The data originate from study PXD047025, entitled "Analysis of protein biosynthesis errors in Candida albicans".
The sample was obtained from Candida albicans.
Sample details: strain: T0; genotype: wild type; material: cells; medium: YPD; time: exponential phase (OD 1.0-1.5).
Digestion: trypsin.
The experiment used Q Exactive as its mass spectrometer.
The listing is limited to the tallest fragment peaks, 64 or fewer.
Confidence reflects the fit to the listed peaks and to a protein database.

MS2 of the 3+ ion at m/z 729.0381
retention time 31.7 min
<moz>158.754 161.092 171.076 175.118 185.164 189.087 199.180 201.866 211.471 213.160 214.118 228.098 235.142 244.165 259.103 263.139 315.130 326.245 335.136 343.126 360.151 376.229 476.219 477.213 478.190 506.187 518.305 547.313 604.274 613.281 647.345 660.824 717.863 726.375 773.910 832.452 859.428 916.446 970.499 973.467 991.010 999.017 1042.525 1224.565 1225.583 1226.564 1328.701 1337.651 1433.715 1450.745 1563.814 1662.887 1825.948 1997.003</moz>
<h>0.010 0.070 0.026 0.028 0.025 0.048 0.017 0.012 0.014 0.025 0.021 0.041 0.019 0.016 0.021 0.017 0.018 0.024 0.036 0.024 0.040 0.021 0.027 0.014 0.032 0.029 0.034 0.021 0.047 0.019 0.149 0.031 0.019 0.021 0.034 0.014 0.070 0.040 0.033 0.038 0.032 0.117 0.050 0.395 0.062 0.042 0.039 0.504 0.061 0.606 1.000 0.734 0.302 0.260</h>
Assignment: TSGNYVIIIGH[Carbamidomethyl]NPDENKTR
P(correct): 70%
Alternatives: none of these (confidence 30%)
Observed mass: 2184.092 Da
Interpreted peaks: 1563.81 [y13], 1662.89 [y14], 1450.75 [y12], 1337.65 [y11], 1224.57 [y10], 1825.95 [y15], 1997.00 [y17], 647.35 [y5], 999.02 [y17 2+], 161.09 [a2], 859.43 [y7], 1433.72 [y12-NH3], 1042.53 [y18 2+], 189.09 [b2], 604.27 [b6-H2O], 228.10 [b3-H2O], 360.15 [b4], 973.47 [y8], 335.14 [internal GNY], 518.31 [y4], 970.50 [y16 2+], 506.19 [b5-NH3], 175.12 [y1], 171.08 [b2-H2O], 213.16 [internal VI], 185.16 [internal VI-CO], 326.25 [internal VII], 343.13 [b4-NH3], 259.10 [internal SGN], 235.14 [internal YV-CO], 263.14 [internal YV]